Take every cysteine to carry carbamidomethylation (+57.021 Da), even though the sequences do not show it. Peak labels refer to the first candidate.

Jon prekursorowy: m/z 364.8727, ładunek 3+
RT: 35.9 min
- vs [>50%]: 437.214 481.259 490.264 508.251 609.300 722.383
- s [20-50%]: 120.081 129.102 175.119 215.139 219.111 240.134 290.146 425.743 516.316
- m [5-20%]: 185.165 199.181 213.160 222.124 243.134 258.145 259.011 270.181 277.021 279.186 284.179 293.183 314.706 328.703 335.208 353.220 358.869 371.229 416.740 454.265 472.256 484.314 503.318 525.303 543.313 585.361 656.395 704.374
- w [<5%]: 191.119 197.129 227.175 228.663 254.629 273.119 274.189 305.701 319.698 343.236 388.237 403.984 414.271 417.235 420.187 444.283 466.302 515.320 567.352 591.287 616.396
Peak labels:
120.081 immonium F
175.119 y1
215.139 a2
219.111 y3²⁺
240.134 int EK-H2O
243.134 b2
254.629 y4²⁺
258.145 int EK
273.119 y2-NH3
284.179 b5-H2O²⁺
290.146 y2
293.183 b5²⁺
319.698 b6-H2O²⁺
328.703 b6²⁺
343.236 a3
353.220 b3-H2O
358.869 precursor-H2O³⁺
371.229 b3
414.271 int KLTA
416.740 y7-H2O²⁺
420.187 y3-NH3
425.743 y7²⁺
437.214 y3
466.302 b4-H2O
481.259 y8-H2O²⁺
484.314 b4
490.264 y8²⁺
508.251 y4
567.352 b5-H2O
585.361 b5
591.287 y5-H2O
609.300 y5
656.395 b6
704.374 y6-H2O
722.383 y6
Interpretation: LEKLTAFDR
How sure: very strong, 99%
Modifications: none | Theoretical neutral mass: 1091.5975 Da | Precursor error: -1.1 ppm | Share of listed intensity explained: 78% | Bond coverage: 8 of 8 | Protein: Rabenosyn-5 (RBSN, Q9H1K0) | Measured neutral mass: 1091.596 Da | Order not shown by the fragments: none

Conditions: Sample source (organism): Homo sapiens. enzyme=trypsin. The technique used to fragment the peptides was HCD.